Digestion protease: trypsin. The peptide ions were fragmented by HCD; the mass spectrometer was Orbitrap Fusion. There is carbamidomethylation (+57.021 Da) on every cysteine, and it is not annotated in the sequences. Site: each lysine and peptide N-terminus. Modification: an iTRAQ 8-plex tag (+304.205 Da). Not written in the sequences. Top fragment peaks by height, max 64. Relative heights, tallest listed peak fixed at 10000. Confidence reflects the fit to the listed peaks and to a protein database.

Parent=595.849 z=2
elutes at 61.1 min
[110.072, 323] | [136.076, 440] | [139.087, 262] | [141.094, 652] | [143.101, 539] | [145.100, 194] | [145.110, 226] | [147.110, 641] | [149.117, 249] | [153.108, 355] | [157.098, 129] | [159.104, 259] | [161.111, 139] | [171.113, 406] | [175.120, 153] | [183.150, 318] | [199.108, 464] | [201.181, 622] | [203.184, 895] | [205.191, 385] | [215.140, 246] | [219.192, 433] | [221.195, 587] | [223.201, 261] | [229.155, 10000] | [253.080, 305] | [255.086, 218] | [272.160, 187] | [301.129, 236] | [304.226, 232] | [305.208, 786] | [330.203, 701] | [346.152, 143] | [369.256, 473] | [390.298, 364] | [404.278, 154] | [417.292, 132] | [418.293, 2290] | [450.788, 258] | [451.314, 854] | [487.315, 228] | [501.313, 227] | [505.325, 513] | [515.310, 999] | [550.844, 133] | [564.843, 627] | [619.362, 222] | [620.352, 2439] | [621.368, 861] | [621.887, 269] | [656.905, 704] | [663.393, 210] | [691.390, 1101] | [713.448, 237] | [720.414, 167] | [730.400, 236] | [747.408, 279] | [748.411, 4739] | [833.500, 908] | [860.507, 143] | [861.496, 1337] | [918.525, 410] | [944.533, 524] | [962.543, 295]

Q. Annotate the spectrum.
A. 229.155 y2; 330.203 y3; 418.293 b1; 505.325 b2; 620.352 b3; 691.390 b4; 748.411 b5; 861.496 b6; 962.543 b7; 487.315 b2-H2O; 730.400 b5-H2O; 944.533 b7-H2O; 390.298 a1; 663.393 a4; 720.414 a5; 833.500 a6; 171.113 int(GI); 199.108 int(TP); 215.140 int(IT); 272.160 int(GIT)

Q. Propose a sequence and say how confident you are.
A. LSDAGITPL
Reliability: near certain

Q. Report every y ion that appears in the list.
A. y2 and y3.